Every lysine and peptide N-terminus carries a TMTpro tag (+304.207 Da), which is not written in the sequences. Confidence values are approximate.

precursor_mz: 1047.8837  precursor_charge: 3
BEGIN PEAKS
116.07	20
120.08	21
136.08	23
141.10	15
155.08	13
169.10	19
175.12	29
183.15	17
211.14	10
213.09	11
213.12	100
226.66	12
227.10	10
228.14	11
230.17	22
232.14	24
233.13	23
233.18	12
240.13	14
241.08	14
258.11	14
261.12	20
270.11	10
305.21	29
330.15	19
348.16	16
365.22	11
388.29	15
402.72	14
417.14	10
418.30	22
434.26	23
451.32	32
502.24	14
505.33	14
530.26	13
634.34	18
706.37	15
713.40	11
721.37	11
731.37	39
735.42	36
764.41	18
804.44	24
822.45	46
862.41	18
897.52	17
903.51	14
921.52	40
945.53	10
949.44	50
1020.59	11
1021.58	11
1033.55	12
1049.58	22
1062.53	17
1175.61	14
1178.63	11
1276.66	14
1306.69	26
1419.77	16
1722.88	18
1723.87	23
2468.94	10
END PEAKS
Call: LSTESVQEQLPYSVTLISMPATTEGR
Match confidence: 0.99
Competing matches: none close
Modifications: only the fixed ones
Error: +1.8 ppm
Bond coverage: 17 of 25
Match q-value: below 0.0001
Protein: LIM domain kinase 2 (LIMK2, P53671)
Species: Homo sapiens
Peak annotations:
ion	m/z
imm Y	136.08
int(PA-28)	141.10
int(PA)	169.10
y1	175.12
int(LP-28)	183.15
int(LP)	211.14
int(VQ)	228.14
y2	232.14
int(PY-28)	233.13
int(QE)	258.11
int(PY)	261.12
cleaved tag	305.21
int(PYS-18)	330.15
int(PYS)	348.16
b1	418.30
b2	505.33
y7	731.37
b4	735.42
b5-18	804.44
b5	822.45
y8	862.41
b6-18	903.51
b6	921.52
y9	949.44
a7	1021.58
b7	1049.58
y10	1062.53
y11	1175.61
b8	1178.63
y12	1276.66
b9	1306.69
b10	1419.77
y16	1722.88

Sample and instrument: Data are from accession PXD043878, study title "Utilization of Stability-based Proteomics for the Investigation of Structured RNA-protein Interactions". The sample originates from Homo sapiens. Sample conditions: strain: LNCaP; material: nuclear lysate. Peptides were generated by digestion with trypsin. The measurements used Orbitrap Exploris 480 as the mass spectrometer and HCD for fragmentation.